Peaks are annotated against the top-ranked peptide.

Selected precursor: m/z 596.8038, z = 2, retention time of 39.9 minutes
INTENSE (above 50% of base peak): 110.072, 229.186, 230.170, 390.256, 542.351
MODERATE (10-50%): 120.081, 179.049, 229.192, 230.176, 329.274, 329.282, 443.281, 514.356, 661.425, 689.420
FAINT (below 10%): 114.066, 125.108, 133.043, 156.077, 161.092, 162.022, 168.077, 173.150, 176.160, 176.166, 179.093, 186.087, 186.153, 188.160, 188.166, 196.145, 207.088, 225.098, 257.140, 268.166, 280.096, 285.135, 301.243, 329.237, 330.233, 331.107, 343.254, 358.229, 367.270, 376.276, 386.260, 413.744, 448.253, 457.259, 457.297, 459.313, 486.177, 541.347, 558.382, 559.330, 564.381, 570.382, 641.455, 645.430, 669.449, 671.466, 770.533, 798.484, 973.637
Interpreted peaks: 110.072 is immonium H; 542.351 is b4; 230.170 is tag ion; 689.420 is b5; 514.356 is a4; 661.425 is a5; 179.049 is y1; 443.281 is b3; 120.081 is immonium F; 301.243 is a1; 280.096 is y2; 448.253 is b7-H2O²⁺; 329.237 is b1; 133.043 is immonium C(cam); 457.259 is b7²⁺; 413.744 is b6²⁺; 486.177 is y4-H2O; 386.260 is b2
Potential peptides:
1. [TMT6plex]-VGGVFHSTC[Carbamidomethyl] - firm
Modified residues: a TMT 6/10/11-plex tag on the N-terminus and carbamidomethylation on C9
Cleavages seen: 8 of 8
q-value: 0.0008
From protein: Mth938 domain-containing protein (AAMDC, Q9H7C9)
Protein positions: 114-122
Neutral mass: 1191.593 Da

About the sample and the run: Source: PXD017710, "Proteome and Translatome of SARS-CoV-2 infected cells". Sample source (organism): Homo sapiens. Sample details: run type: fraction series; material: cells; fraction: 7. Digest: trypsin. Instrument used: Q Exactive HF. Fragmentation used: HCD.